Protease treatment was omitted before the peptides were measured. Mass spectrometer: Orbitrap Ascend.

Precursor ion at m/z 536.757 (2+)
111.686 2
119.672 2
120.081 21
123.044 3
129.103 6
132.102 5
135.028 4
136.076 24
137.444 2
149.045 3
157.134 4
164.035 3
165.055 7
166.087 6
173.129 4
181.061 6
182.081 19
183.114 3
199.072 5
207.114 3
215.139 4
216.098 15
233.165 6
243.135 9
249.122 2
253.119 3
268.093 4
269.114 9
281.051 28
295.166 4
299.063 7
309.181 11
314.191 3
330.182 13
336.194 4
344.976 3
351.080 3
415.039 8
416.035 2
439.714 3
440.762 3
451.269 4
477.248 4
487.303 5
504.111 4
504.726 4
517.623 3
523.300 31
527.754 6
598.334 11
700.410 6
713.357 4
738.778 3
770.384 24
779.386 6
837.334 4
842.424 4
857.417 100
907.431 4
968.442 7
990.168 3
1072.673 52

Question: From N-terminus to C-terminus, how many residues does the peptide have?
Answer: The peptide is 9 residues long.

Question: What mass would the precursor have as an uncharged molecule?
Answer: Multiplying (m/z − 1.00728) by 2 gives a neutral mass of 1071.499 Da.

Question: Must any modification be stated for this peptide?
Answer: Modifications to report: none.

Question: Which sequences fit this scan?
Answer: SQSGDFLRY
ID confidence: very strong, 99%

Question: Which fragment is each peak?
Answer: 120.081 = imm F; 136.076 = imm Y; 182.081 = y1; 199.072 = b2-17; 216.098 = b2; 451.269 = y3; 527.754 = p-18^2; 598.334 = y4; 713.357 = y5; 770.384 = y6; 857.417 = y7; 968.442 = y8-17

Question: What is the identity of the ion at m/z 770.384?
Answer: m/z 770.384 is identified as y6, representing the last 6 residues (GDFLRY), charge 1+.

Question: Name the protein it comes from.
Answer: Peptidyl-prolyl cis-trans isomerase FKBP9 (FKBP9, O95302), residues 275 to 283.

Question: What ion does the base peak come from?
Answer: The identity of the m/z 857.417 peak is y7: the last 7 residues (SGDFLRY), charge 1+.

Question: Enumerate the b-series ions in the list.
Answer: b2.